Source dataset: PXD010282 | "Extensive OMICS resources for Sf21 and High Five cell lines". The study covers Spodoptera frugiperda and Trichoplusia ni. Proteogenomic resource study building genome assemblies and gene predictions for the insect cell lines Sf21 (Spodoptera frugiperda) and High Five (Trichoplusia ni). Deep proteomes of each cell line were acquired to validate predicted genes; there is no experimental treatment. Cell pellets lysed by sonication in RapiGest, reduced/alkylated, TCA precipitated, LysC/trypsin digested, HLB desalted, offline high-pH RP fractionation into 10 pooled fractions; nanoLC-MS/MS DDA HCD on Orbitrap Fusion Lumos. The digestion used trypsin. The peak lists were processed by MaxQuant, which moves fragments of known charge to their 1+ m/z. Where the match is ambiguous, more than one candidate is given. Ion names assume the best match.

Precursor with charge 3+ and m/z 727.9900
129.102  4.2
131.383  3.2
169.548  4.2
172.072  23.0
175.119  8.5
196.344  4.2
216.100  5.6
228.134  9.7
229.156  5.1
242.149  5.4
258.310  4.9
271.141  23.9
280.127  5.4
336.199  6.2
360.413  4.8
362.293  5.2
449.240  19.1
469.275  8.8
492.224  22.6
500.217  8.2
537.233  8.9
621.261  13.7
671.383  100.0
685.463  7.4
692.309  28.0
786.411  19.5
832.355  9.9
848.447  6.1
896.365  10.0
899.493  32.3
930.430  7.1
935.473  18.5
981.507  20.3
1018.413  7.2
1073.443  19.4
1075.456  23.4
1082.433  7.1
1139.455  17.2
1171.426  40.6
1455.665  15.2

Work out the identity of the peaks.
b2	172.072
y1	175.119
b3	271.141
y4	492.224
y5	621.261
y6	692.309
y8	896.365
b9	930.430
y11-CH4SO	1075.456
y10	1082.433
y11	1139.455

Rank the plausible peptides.
GNVLLM[Oxidation]GDNIGDAGM[Oxidation]AEGMER [99%]

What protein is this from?
5'-nucleotidase (LOC113508579, A0A7E5X2R7, Trichoplusia ni), residues 229 to 249.

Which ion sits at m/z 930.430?
m/z 930.430 is labelled b9, which refers to the first 9 residues (GNVLLMGDN), charge 1+.